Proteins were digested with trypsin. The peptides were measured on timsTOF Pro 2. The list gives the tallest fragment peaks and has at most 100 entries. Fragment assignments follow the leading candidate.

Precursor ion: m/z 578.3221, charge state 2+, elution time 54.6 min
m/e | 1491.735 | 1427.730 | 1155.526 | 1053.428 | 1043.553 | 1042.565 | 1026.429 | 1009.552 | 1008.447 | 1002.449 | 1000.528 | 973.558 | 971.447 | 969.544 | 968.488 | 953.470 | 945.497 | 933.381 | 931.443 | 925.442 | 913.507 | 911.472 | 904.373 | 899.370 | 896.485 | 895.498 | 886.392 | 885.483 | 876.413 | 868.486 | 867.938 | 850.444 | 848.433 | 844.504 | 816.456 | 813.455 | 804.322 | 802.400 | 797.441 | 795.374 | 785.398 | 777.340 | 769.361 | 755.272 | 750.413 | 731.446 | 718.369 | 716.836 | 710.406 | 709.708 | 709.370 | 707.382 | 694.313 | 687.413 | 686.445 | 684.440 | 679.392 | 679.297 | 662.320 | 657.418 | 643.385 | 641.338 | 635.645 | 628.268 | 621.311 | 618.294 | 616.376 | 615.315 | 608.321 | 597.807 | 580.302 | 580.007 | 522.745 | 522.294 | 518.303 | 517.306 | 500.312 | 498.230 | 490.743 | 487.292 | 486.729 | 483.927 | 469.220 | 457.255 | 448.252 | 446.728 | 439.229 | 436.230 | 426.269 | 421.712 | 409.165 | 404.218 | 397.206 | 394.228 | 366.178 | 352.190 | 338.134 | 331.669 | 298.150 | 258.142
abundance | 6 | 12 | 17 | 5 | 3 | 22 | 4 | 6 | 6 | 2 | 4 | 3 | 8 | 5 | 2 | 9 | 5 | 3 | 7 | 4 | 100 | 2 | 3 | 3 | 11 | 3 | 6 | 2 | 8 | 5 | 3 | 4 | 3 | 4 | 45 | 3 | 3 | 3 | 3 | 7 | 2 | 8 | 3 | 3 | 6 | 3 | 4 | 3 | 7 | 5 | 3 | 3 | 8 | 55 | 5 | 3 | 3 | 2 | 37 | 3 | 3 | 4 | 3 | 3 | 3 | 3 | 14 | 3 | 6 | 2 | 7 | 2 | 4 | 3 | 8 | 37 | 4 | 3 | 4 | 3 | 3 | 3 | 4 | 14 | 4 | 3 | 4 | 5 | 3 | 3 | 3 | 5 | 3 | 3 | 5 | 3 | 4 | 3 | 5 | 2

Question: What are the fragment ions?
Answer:
y3 +QTR: 404.218
y4 +L: 517.306
y5 +V: 616.376
y6 +A: 687.413
y7 +E: 816.456
y8 +P: 913.507
y8^2: 457.255
y9 +E: 1042.565
b4: 469.220
y8-H2O: 895.498
y8-NH3: 896.485
y8-H2O^2: 448.252
internal PEAV: 397.206

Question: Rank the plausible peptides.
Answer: IEPEAVLQTR (99%)

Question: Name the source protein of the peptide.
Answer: Band 4.1-like protein 1 (EPB41L1, Q9H4G0), residues 711 to 720.

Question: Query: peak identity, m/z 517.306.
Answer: m/z 517.306 is identified as y4, representing the last 4 residues (LQTR), charge 1+.